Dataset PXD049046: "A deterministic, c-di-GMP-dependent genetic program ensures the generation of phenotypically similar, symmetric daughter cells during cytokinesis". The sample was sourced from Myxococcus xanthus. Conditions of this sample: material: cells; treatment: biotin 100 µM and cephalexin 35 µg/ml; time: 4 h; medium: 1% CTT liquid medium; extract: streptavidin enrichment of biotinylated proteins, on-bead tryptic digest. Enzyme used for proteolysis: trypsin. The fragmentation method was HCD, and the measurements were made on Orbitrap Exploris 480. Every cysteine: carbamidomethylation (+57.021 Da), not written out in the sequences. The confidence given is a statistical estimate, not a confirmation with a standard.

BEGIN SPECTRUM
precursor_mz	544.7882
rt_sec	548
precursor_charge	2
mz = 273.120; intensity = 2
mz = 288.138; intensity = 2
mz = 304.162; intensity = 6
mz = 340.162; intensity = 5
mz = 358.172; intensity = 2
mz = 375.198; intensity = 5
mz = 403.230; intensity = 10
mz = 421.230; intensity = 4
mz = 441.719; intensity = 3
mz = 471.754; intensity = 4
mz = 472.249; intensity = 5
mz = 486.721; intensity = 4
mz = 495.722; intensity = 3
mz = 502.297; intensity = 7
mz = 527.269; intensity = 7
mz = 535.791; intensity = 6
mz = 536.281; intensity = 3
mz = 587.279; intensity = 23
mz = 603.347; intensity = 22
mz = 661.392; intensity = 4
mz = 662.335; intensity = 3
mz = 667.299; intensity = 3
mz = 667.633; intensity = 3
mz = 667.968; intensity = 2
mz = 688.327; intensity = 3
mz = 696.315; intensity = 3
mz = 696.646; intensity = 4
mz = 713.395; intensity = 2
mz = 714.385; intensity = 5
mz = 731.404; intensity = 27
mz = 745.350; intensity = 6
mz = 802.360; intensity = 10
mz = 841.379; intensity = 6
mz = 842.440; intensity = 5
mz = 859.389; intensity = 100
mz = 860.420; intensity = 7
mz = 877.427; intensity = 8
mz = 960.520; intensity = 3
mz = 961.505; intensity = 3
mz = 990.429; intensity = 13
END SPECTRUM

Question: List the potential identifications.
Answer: GATQQTVVER
Assignment confidence: very strong, 99%

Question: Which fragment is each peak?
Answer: 731.404 is y6; 587.279 is b6; 603.347 is y5; 403.230 is y3; 502.297 is y4; 304.162 is y2; 842.440 is y7-NH3; 340.162 is b4-H2O; 714.385 is y6-NH3; 472.249 is y8-NH3²⁺; 421.230 is y7-H2O²⁺; 471.754 is y8-H2O²⁺; 960.520 is y8; 536.281 is prec-NH3²⁺; 358.172 is b4; 713.395 is y6-H2O
Likely also present: VMGGGTPDEAR, 2+, precursor 545.25. Ions: 288.138 is b3; 375.198 is y3; 688.327 is y6; 745.350 is y7; 859.389 is y9; 990.429 is y10